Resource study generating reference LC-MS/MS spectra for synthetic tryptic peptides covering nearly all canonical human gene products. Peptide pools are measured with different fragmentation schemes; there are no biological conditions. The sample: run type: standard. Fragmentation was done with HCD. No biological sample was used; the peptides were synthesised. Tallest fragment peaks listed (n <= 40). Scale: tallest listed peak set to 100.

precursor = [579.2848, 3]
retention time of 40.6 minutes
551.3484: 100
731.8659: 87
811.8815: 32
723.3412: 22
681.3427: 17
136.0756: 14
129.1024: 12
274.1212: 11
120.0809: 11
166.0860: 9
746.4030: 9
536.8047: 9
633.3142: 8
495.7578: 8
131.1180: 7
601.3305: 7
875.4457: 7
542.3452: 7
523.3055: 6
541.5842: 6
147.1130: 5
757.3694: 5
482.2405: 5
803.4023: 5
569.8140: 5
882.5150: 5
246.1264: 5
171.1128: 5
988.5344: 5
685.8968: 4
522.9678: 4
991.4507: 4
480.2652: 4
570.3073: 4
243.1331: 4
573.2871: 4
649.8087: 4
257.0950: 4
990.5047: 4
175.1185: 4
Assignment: LC(cam)TC(cam)EIRPWFTPR
Chance of being right: 0.99
Modifications: carbamidomethylation on C2 and carbamidomethylation on C4
Molecular formula: C77H118N22O20S2
Monoisotopic mass: 1734.8334 Da
Precursor mass error: -0.5 ppm
Backbone bonds with an ion: 7 of 12
Neutral mass: 1734.833 Da
Order not fixed by the main ion series: R7-P12
Peak annotations: 120.0809: imm. F; 175.1185: y1; 243.1331: int EI; 246.1264: a2; 274.1212: b2; 480.2652: y7(2+); 536.8047: y8(2+); 573.2871: parent-H2O(3+); 601.3305: y9(2+); 681.3427: y10(2+); 731.8659: y11(2+); 811.8815: y12(2+)